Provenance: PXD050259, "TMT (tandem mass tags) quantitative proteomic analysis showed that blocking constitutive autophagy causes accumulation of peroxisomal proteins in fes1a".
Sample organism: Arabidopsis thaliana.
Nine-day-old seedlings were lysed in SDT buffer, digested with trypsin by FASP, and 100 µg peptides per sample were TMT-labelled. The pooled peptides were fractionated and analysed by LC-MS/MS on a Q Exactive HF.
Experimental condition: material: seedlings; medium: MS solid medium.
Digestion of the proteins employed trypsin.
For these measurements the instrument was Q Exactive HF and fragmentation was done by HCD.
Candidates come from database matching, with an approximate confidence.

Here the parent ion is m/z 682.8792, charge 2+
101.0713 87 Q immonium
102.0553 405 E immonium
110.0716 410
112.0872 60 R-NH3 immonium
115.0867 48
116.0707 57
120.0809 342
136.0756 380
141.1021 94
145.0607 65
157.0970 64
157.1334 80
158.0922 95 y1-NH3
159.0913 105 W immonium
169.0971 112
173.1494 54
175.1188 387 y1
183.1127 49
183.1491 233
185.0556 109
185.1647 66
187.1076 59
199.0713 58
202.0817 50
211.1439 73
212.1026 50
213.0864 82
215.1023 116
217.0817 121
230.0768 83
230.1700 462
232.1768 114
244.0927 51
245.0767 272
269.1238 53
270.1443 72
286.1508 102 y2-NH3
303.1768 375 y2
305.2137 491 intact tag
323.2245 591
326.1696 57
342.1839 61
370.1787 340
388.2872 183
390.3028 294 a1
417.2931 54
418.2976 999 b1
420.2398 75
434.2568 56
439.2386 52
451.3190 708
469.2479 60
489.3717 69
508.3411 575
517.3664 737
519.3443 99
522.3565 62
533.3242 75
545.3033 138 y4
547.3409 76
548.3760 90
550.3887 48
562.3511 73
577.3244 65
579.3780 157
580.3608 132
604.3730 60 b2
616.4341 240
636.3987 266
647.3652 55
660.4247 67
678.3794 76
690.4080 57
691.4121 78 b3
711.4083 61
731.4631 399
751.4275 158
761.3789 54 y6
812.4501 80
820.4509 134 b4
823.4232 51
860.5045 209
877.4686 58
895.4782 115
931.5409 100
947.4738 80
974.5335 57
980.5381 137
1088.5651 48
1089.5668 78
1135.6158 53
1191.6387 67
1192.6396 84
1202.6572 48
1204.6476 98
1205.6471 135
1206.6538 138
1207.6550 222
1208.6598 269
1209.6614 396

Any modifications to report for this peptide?
Yes: a TMTpro tag on the N-terminus.

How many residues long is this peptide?
It contains 8 residues.

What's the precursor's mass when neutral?
With 1.00728 as the proton mass, (m/z − 1.00728) × 2 = 1363.744 Da.

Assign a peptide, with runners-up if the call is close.
(tmtpro)-LWSELEQR (confidence 0.98)

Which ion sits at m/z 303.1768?
The annotation at m/z 303.1768 is y2, which stands for the last 2 residues (QR), charge 1+.

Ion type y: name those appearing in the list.
y1, y2, y4 and y6.

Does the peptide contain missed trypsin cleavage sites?
None were missed.